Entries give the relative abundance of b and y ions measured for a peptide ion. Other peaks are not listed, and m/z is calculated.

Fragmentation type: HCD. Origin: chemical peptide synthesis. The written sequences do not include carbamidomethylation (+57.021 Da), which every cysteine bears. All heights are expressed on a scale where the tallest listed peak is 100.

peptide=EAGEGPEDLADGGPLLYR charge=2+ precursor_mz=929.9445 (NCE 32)
1. 175.1190 <56> = y1
2. 201.0870 <19> = b2
3. 258.1085 <23> = b3
4. 338.1823 <56> = y2
5. 387.1510 <11> = b4
6. 451.2664 <18> = y3
7. 537.8007 <5> = y10++
8. 564.3504 <7> = y4
9. 595.3142 <2> = y11++
10. 661.4032 <10> = y5
11. 708.3619 <15> = y13++
12. 718.4246 <14> = y6
13. 736.8726 <12> = y14++
14. 775.4461 <78> = y7
15. 785.2948 <4> = b8
16. 829.9047 <5> = y16++
17. 890.4730 <100> = y8
18. 898.3788 <5> = b9
19. 961.5101 <94> = y9
20. 969.4160 <1> = b10
21. 1074.5942 <36> = y10
22. 1189.6212 <32> = y11
23. 1318.6637 <6> = y12
24. 1415.7166 <25> = y13
25. 1472.7380 <52> = y14
26. 1601.7805 <1> = y15

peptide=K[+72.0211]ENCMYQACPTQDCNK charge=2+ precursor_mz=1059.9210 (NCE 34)
1. 147.1128 <15> = y1
2. 261.1557 <44> = y2
3. 330.1660 <92> = b2
4. 444.2089 <100> = b3
5. 792.3180 <30> = b12++

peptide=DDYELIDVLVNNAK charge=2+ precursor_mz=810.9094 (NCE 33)
1. 147.1128 <61> = y1
2. 218.1499 <28> = y2
3. 231.0612 <47> = b2
4. 332.1928 <32> = y3
5. 394.1245 <97> = b3
6. 446.2358 <100> = y4
7. 523.1671 <79> = b4
8. 545.3042 <52> = y5
9. 636.2512 <25> = b5
10. 658.3882 <58> = y6
11. 749.3352 <17> = b6
12. 757.4567 <20> = y7
13. 872.4836 <64> = y8
14. 985.5677 <34> = y9

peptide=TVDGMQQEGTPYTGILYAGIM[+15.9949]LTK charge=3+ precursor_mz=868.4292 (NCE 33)
1. 147.1128 <18> = y1
2. 201.1234 <25> = b2
3. 248.1605 <20> = y2
4. 316.1503 <10> = b3
5. 361.2445 <17> = y3
6. 373.1718 <7> = b4
7. 456.7466 <4> = y8++
8. 504.2122 <8> = b5
9. 508.2799 <26> = y4
10. 621.3640 <11> = y5
11. 632.2708 <13> = b6
12. 678.3855 <72> = y6
13. 749.4226 <72> = y7
14. 760.3294 <13> = b7
15. 778.9233 <3> = y14++
16. 889.3720 <15> = b8
17. 912.4859 <100> = y8
18. 946.3935 <6> = b9
19. 1025.5699 <57> = y9
20. 1047.4412 <34> = b10
21. 1138.6541 <5> = y10
22. 1144.4939 <3> = b11
23. 1195.6755 <22> = y11
24. 1296.7231 <11> = y12
25. 1307.5573 <4> = b12
26. 1459.7865 <3> = y13
27. 1465.6263 <23> = b14
28. 1578.7104 <4> = b15

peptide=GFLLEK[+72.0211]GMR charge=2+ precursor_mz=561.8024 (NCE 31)
1. 175.1190 <26> = y1
2. 205.0972 <34> = b2
3. 306.1594 <2> = y2
4. 318.1812 <28> = b3
5. 346.6734 <1> = y5++
6. 363.1809 <15> = y3
7. 403.2155 <5> = y6++
8. 431.2653 <3> = b4
9. 459.7575 <2> = y7++
10. 533.2917 <2> = y8++
11. 560.3079 <1> = b5
12. 563.2970 <23> = y4
13. 692.3396 <52> = y5
14. 760.4240 <1> = b6
15. 805.4236 <100> = y6
16. 918.5077 <22> = y7

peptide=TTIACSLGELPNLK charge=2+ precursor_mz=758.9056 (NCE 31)
1. 147.1128 <12> = y1
2. 203.1026 <40> = b2
3. 260.1969 <10> = y2
4. 316.1867 <17> = b3
5. 374.2398 <7> = y3
6. 387.2238 <19> = b4
7. 471.2926 <100> = y4
8. 565.7974 <5> = y10++
9. 584.3766 <27> = y5
10. 601.3159 <1> = y11++
11. 634.2865 <2> = b6
12. 708.3818 <1> = y13++
13. 713.4192 <7> = y6
14. 747.3705 <1> = b7
15. 770.4407 <46> = y7
16. 804.3920 <1> = b8
17. 883.5247 <18> = y8
18. 933.4346 <3> = b9
19. 970.5568 <26> = y9
20. 1046.5187 <1> = b10
21. 1130.5874 <30> = y10
22. 1143.5714 <1> = b11
23. 1201.6245 <30> = y11
24. 1314.7086 <5> = y12